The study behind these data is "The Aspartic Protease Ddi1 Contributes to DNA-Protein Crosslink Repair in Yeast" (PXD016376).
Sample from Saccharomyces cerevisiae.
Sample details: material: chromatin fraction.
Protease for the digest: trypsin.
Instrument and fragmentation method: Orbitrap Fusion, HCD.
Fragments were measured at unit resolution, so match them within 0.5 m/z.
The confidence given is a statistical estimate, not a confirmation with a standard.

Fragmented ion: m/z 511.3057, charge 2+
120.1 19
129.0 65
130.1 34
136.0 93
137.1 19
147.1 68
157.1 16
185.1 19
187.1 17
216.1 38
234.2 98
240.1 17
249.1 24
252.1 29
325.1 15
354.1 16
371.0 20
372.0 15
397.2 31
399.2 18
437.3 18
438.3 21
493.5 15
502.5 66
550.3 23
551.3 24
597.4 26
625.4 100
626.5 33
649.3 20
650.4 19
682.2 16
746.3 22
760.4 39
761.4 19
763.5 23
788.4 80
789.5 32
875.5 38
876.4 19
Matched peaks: 129.0 a1 or y1-H2O, 136.0 imm(Y), 147.1 y1, 216.1 y2-H2O, 234.2 y2, 252.1 b2-H2O, 397.2 y3, 399.2 b3, 438.3 b7++, 502.5 prec-H2O++, 597.4 a5, 625.4 b5, 626.5 b5 13C, 788.4 b6, 789.5 b6 13C, 875.5 b7, 876.4 b7 13C
Proposed peptides: {"RIELLYSK": "high, 95%"}
Modified residues: none
Chemical formula: C47H80N12O13
Mass error: +0.1 ppm
Backbone bonds with an ion: 4 of 7
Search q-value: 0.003
Protein match: FACT complex subunit SPT16 (SPT16, P32558)
Residues: 14-21
Organism: Saccharomyces cerevisiae
Neutral mass: 1020.597 Da
Order not fixed by the main ion series: R1-E3